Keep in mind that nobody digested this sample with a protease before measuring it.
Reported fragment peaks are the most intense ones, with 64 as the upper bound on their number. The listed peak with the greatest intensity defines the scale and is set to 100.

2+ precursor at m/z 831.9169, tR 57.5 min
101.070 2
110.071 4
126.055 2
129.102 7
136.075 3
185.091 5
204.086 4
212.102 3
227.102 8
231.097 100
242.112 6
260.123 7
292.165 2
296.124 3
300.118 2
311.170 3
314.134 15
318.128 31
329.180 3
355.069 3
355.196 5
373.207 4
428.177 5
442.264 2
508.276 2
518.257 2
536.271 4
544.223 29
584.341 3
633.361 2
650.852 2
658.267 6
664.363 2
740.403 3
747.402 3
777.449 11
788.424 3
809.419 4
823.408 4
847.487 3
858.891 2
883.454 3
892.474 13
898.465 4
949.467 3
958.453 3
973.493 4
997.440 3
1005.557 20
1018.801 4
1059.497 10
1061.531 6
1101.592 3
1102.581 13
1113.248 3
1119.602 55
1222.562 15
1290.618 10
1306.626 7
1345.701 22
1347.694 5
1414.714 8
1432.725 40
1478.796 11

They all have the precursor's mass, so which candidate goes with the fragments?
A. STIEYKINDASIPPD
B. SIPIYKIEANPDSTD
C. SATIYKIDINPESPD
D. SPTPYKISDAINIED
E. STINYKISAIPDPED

C. How many b and y ions match? 2 for A, 0 for B, 15 for C, 1 for D and 0 for E.

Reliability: 99%
Annotation:
y2: 231.097
y3: 318.128
y5: 544.223
y6: 658.267
y11: 1290.618
b3: 260.123
b4: 373.207
b5: 536.271
b6: 664.363
b7: 777.449
b8: 892.474
b9: 1005.557
b10: 1119.602
b12: 1345.701
b13: 1432.725
y3-H2O: 300.118
b3-H2O: 242.112
b4-H2O: 355.196
b5-H2O: 518.257
b10-H2O: 1101.592
b10-NH3: 1102.581
b13-H2O: 1414.714
a5: 508.276
int SP: 185.091
int NP: 212.102
int PE: 227.102
int YK: 292.165
int PES-H2O: 296.124
int PES: 314.134
int NPES: 428.177
immonium Y: 136.075